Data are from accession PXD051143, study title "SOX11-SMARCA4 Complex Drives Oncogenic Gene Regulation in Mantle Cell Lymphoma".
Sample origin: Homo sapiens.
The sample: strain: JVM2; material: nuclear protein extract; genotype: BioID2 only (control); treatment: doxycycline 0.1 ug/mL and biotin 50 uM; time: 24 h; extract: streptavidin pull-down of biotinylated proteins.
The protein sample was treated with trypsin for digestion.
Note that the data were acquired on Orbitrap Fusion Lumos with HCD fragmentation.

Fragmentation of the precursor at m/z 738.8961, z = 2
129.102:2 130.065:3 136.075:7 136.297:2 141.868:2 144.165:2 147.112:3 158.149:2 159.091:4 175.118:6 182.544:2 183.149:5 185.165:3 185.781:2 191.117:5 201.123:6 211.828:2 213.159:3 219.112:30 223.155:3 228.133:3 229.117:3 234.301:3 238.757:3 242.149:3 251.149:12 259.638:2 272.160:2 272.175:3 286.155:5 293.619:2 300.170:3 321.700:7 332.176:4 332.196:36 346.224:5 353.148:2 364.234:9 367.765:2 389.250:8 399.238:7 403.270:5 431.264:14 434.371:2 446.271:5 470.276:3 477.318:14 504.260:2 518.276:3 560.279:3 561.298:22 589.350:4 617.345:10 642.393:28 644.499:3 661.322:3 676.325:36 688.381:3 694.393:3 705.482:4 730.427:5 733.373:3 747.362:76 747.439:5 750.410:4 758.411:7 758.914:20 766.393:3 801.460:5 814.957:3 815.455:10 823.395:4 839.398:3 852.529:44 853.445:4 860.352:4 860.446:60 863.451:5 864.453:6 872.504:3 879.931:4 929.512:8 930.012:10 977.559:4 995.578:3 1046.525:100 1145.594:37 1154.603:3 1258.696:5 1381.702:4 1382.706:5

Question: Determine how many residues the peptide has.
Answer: The peptide has 13 residues.

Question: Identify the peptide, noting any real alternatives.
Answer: AFIVWLAN(deam)GDTLR
Probability: 99%

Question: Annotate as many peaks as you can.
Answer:
ion	m/z
y9	1046.525
y7	747.362
y8	860.446
y10	1145.594
b3	332.196
y6	676.325
b2	219.112
y5	561.298
b4	431.264
b5	617.345
y3	389.250
internal IVW	399.238
y1	175.118
b6	730.427
internal VW	286.155
a4	403.270
a2	191.117
b7	801.460
a5	589.350
imm W	159.091
internal IV	213.159
internal VWLA	470.276
internal WL	300.170
internal IV-CO	185.165
internal WL-CO	272.175

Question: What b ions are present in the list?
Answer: b2, b3, b4, b5, b6 and b7.